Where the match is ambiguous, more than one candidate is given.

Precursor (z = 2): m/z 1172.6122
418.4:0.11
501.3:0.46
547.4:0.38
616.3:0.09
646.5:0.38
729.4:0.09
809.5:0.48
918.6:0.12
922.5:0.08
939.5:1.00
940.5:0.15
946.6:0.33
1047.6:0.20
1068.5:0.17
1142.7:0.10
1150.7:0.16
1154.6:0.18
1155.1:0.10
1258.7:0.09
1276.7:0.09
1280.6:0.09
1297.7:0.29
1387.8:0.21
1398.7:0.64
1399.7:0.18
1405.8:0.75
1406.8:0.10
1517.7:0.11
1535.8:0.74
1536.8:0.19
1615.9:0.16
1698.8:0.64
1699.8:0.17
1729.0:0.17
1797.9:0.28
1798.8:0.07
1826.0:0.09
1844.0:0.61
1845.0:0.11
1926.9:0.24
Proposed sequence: [TMTpro]-LEVYHTQTEPIIDYYR (99%)
Modified residues: a TMTpro tag on the N-terminus
Chemical formula: C102[13C]7H163N23[15N]2O32
Monoisotopic mass: 2343.2072 Da
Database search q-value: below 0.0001
Measured neutral mass: 2343.210 Da
Stretches of unproven order: Q7-T8, P10-I11, Y14-R16
Matched peaks:
418.4:0.11 = b1
501.3:0.46 = y3
547.4:0.38 = b2
616.3:0.09 = y4
646.5:0.38 = b3
729.4:0.09 = y5
809.5:0.48 = b4
918.6:0.12 = a5
922.5:0.08 = b13(2+) or y7-NH3
939.5:1.00 = y7
940.5:0.15 = y7 M+1
946.6:0.33 = b5
1047.6:0.20 = b6
1068.5:0.17 = y8
1142.7:0.10 = n/a
1150.7:0.16 = n/a
1154.6:0.18 = n/a
1155.1:0.10 = n/a
1258.7:0.09 = b8-H2O
1276.7:0.09 = b8
1280.6:0.09 = y10-NH3
1297.7:0.29 = y10
1387.8:0.21 = b9-H2O
1398.7:0.64 = y11
1399.7:0.18 = y11 M+1
1405.8:0.75 = b9
1406.8:0.10 = b9 M+1
1517.7:0.11 = y12-H2O
1535.8:0.74 = y12
1536.8:0.19 = y12 M+1
1615.9:0.16 = b11
1698.8:0.64 = y13
1699.8:0.17 = y13 M+1
1729.0:0.17 = b12
1797.9:0.28 = y14
1798.8:0.07 = y14 M+1
1826.0:0.09 = b13-H2O
1844.0:0.61 = b13
1845.0:0.11 = b13 M+1
1926.9:0.24 = y15

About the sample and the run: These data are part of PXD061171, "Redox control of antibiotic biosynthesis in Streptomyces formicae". Derived from Streptomyces formicae. Proteolytic enzyme: trypsin. Note that the data were acquired on Orbitrap Eclipse with CID fragmentation. MS2 resolution: low (0.5 m/z tolerance).